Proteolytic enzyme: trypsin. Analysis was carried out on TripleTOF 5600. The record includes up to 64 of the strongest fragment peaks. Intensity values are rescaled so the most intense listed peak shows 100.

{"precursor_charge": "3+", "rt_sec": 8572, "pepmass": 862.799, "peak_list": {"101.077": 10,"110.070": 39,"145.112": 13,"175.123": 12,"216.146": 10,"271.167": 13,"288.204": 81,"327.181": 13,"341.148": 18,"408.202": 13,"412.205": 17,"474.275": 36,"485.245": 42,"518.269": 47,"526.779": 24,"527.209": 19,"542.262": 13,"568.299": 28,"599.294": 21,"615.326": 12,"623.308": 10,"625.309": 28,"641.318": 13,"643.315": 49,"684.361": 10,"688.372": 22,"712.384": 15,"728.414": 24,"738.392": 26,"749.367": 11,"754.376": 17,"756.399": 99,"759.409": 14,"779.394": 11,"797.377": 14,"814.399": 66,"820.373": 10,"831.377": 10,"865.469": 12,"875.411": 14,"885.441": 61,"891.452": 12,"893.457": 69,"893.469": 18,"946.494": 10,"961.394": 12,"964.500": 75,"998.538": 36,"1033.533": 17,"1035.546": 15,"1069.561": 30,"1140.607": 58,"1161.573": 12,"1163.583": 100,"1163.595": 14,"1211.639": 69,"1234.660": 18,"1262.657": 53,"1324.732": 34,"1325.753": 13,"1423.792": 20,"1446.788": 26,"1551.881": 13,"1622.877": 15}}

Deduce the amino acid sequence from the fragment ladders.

At charge 3+, a precursor m/z of 862.799 gives a neutral mass of 2585.375 Da.

Here is the y series, read from the C-terminus and starting from water plus a proton (19.018):
y2 288.204: +269.186 = perhaps L/I + R (order unknown)
y 474.275: +186.071 = perhaps W, or A + D, or E + G (order unknown)
y 814.399: +340.124 = a stretch of undetermined residues
y 885.441: +71.042 = A
y 998.538: +113.097 = L/I
y 1069.561: +71.023 = A
y 1140.607: +71.046 = A
y 1211.639: +71.032 = A
y 1324.732: +113.093 = L/I
y 1423.792: +99.060 = V
y 1622.877: +199.085 = perhaps A + Q (order unknown)
The whole peptide (MH+) lies 963.51 above the last y ion, matching a stretch of undetermined residues

Start at 1.007 (a proton) and follow the b series from the N-terminus:
b1 216.146: +215.139 = A with the terminal +144.10
b 485.245: +269.099 = a stretch of undetermined residues
b 542.262: +57.017 = G
b 643.315: +101.053 = T
b 756.399: +113.084 = L/I
b 893.457: +137.058 = H
b 964.500: +71.043 = A
b 1035.546: +71.046 = A
b 1163.595: +128.049 = Q
b 1262.657: +99.062 = V
b 1446.788: +184.131 = perhaps A + L/I (order unknown)

From these steps alone: [iTRAQ4plex]-A[269.099]GTLHAAQVLAAALA[340.124][186.071][269.186]. Any L could be I.

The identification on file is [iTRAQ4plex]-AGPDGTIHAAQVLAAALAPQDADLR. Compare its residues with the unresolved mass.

269.099: GPD, 269.101 by calculation
340.124: PQD, 340.138 by calculation
186.071: AD, 186.064 by calculation
269.186: LR, 269.185 by calculation
Peptide mass: 2585.368 Da (calculated).

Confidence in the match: 99%
Assignments: y2 at 288.204, y4 at 474.275, y7 at 814.399, y8 at 885.441, y9 at 998.538, y10 at 1069.561, y11 at 1140.607, y12 at 1211.639, y13 at 1324.732, y14 at 1423.792, y16 at 1622.877, b1 at 216.146, b4 at 485.245, b5 at 542.262, b6 at 643.315, b7 at 756.399, b8 at 893.457, b9 at 964.500, b10 at 1035.546, b10++ at 518.269, b11 at 1163.595, b12 at 1262.657, b13++ at 688.372, b14 at 1446.788, b15++ at 759.409, y7-NH3 at 797.377, y10-NH3++ at 526.779, b6-H2O at 625.309, b7-H2O at 738.392, b9-H2O at 946.494, a6 at 615.326, a8 at 865.469, a12 at 1234.660, internal PQDAD at 527.209, immonium H at 110.070